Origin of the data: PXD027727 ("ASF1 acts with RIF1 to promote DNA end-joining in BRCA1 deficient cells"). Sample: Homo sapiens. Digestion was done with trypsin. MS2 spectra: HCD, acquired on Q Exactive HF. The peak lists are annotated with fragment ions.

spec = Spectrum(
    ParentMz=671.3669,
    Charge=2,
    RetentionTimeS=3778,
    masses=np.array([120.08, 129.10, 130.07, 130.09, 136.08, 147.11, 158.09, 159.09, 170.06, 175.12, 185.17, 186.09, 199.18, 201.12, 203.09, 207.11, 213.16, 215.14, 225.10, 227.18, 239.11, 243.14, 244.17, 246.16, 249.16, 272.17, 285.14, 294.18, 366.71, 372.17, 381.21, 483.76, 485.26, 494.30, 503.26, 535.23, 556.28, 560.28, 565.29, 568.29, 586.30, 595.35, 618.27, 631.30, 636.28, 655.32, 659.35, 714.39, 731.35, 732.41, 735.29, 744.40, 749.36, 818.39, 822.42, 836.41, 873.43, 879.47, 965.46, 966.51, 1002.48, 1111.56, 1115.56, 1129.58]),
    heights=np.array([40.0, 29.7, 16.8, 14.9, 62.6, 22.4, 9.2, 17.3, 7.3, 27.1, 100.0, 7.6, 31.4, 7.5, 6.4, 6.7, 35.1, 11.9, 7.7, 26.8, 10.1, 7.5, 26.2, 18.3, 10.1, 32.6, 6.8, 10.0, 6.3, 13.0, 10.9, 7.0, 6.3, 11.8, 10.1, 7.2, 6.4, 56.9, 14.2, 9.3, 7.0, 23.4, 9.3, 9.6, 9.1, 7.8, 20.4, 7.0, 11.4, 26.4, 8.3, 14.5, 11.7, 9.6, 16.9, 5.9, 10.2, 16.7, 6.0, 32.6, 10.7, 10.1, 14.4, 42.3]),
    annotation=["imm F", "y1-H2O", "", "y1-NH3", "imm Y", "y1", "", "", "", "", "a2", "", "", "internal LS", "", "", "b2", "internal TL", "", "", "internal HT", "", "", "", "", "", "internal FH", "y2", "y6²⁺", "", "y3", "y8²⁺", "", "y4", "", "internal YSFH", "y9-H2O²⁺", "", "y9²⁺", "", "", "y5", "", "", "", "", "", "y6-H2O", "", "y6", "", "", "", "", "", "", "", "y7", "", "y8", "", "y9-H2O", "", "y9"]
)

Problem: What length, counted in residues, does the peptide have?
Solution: Number of residues: 11.

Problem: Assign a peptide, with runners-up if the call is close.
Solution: VIYSFHTLSFK (firm)

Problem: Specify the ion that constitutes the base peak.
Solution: The ion observed at m/z 185.17 is a2. It represents the first 2 residues (VI), charge 1+, minus CO.

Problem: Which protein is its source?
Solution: Telomere-associated protein RIF1 (RIF1, Q5UIP0), residues 810 to 820.

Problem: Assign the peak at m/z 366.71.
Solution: It is y6²⁺ at m/z 366.71: the last 6 residues (HTLSFK), charge 2+.

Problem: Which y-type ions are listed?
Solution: y1, y2, y3, y4, y5, y6, y7, y8 and y9.